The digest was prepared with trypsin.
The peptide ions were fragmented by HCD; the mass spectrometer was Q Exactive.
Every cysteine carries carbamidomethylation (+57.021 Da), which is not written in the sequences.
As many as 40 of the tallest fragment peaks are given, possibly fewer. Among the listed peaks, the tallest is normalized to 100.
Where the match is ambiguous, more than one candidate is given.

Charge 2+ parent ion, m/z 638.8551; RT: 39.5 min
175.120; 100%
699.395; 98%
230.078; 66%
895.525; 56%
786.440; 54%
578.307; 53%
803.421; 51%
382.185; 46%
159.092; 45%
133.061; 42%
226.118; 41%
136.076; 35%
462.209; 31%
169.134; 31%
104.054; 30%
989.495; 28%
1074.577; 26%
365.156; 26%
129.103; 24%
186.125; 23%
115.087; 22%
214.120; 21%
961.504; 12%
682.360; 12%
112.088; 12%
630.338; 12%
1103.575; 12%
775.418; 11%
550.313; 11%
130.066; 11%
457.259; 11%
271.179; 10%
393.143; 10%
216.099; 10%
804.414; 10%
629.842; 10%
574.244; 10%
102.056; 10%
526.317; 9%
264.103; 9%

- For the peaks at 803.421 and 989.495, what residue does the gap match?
  A residue mass of 186.079, that of tryptophan (W), matches the observed gap of 186.074.

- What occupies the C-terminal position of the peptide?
  Arginine, R.

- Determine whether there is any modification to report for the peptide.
  The answer is yes: cyclisation to pyroglutamate on the N-terminus.

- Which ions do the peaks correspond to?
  {"imm(R-NH3)": 112.088, "imm(W)": 159.092, "y1+": 175.120, "int. PQ": 226.118, "y2-NH3+": 271.179, "b3-NH3+": 365.156, "b3+": 382.185, "y3-NH3+": 457.259, "b4-NH3+": 462.209, "y8++": 526.317, "a5+": 550.313, "b5+": 578.307, "precursor-H2O++": 629.842, "precursor-NH3++": 630.338, "y5-NH3+": 682.360, "y5+": 699.395, "b7+": 803.421, "y7+": 895.525, "a8+": 961.504, "b8+": 989.495}

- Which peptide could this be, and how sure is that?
  1) (pyro)-QNRPVPQWIR | 0.99

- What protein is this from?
  60S ribosomal protein L39 (rpl39, C7G051), residues 19 to 28.

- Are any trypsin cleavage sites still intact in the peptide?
  No, none.

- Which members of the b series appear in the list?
  b3, b5, b7 and b8.

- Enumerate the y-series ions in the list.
  y1, y5, y7 and y8.